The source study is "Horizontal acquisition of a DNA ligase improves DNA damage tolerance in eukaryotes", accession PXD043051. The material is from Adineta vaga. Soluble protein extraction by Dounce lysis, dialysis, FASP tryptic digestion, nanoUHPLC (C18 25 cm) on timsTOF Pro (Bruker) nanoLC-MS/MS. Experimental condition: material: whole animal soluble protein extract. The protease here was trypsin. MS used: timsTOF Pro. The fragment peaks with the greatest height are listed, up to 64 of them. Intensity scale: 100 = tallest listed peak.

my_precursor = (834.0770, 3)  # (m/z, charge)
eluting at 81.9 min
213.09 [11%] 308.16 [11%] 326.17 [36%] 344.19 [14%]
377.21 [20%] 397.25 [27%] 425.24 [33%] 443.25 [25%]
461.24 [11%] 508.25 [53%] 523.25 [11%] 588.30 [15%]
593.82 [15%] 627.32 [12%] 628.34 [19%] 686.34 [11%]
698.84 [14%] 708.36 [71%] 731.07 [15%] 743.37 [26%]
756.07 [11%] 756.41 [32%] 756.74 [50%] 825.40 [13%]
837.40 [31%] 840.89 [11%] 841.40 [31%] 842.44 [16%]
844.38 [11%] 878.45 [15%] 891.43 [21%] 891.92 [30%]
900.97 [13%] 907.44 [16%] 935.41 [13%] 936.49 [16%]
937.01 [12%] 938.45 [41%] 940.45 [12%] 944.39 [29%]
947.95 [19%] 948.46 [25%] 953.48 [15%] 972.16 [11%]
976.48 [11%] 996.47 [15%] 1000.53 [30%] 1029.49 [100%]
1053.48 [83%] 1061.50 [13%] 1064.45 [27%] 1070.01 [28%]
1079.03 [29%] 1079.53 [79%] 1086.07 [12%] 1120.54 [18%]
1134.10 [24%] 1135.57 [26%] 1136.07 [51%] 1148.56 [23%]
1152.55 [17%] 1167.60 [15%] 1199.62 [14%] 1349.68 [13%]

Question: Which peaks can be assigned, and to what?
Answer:
377.21  y3
508.25  y4
708.36  y6
837.40  y7
938.45  y8
1053.48  y9
1152.55  y10
840.89  y14 2+
891.43  y15 2+
947.95  y16 2+
1029.49  y17 2+
1079.03  y18 2+
1135.57  y19 2+
344.19  b3
443.25  b4
940.45  b16 2+
1070.01  y18-H2O 2+
213.09  b2-H2O
326.17  b3-H2O
425.24  b4-H2O
588.30  b5-H2O
1167.60  b10-H2O
948.46  y16 2+ 13C
1136.07  y19 2+ 13C

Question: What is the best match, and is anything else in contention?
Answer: ETLVYLTHLDYVDTESIMTEK
How sure: 99%